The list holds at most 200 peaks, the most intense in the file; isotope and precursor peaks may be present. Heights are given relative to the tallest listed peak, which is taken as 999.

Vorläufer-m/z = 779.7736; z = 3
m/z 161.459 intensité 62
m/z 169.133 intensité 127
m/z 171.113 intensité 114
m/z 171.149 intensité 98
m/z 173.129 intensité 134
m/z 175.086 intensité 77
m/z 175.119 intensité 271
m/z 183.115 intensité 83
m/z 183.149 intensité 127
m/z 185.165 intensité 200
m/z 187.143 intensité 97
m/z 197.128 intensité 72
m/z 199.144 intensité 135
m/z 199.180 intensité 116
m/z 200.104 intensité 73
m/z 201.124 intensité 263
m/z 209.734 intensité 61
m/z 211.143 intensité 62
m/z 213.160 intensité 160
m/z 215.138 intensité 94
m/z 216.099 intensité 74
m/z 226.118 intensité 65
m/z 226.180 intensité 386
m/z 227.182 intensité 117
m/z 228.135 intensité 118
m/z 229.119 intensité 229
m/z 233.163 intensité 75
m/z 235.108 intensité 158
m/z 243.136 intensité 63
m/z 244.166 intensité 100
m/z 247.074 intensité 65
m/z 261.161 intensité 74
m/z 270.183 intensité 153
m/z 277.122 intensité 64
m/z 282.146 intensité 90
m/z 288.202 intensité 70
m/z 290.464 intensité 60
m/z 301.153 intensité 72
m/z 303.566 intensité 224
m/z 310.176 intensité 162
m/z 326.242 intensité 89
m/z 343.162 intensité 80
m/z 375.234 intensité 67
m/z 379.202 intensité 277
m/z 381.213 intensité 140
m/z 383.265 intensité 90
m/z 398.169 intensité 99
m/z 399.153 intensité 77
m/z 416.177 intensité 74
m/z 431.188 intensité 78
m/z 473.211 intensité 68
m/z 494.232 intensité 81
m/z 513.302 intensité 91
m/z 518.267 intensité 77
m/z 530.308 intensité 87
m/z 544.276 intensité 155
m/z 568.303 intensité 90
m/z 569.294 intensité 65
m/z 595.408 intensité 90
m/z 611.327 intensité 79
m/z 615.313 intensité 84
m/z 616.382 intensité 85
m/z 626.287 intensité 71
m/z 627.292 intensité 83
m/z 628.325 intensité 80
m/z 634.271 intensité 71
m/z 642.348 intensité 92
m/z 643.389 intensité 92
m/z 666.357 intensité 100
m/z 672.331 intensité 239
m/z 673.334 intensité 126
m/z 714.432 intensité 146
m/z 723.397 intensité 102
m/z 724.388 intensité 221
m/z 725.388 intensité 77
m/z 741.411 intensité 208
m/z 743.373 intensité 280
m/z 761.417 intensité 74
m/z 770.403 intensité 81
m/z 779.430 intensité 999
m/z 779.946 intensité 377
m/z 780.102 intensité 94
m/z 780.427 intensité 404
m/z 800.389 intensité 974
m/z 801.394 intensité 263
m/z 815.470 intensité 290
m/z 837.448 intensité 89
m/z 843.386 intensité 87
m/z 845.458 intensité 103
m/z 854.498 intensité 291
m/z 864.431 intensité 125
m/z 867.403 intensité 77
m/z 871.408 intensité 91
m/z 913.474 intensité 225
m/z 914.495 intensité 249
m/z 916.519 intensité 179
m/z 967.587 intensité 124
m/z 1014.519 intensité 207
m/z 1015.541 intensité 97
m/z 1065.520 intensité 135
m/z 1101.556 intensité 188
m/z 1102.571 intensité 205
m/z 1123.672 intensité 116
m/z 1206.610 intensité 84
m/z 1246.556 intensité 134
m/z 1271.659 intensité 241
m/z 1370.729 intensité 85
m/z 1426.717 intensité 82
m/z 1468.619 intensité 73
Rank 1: IDNSVLVLIVGLSTIGAGAYAYK, 99%
PTMs: none
Molecular formula: C108H177N25O32
Error: -0.1 ppm
Explained intensity: 36%
Bond coverage: 18 of 22
From protein: Apoptosis-inducing factor 1, mitochondrial (AIFM1, A0AAA9SP56)
Location: 64-86
Protein's organism: Bos taurus
Neutral mass: 2336.299 Da
Fragment ions: int. AGA = 200.104; a2 = 201.124; b2 = 229.119; int. IVG = 270.183; y2 = 310.176; int. LVL = 326.242; b3 = 343.162; y3 = 381.213; int. LIVG = 383.265; int. YAY = 398.169; int. DNSV = 416.177; y4 = 544.276; y5 = 615.313; b6 = 642.348; y6 = 672.331; y6 isotope = 673.334; b7-H2O = 723.397; b7-NH3 = 724.388; b7-NH3 isotope = 725.388; b7 = 741.411; y7 = 743.373; y8 = 800.389; y8 isotope = 801.394; b8 = 854.498; y9 = 913.474; b9 = 967.587; y10 = 1014.519; y11 = 1101.556; b11 = 1123.672; y13 = 1271.659; y14 = 1370.729

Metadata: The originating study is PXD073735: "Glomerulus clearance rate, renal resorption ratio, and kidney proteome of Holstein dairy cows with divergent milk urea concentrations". Species of origin: Bos taurus. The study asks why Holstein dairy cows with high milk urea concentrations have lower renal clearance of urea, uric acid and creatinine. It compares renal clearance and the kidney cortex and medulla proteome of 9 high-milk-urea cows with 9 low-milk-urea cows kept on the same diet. The proteins had been digested by trypsin. Recorded on Q Exactive HF.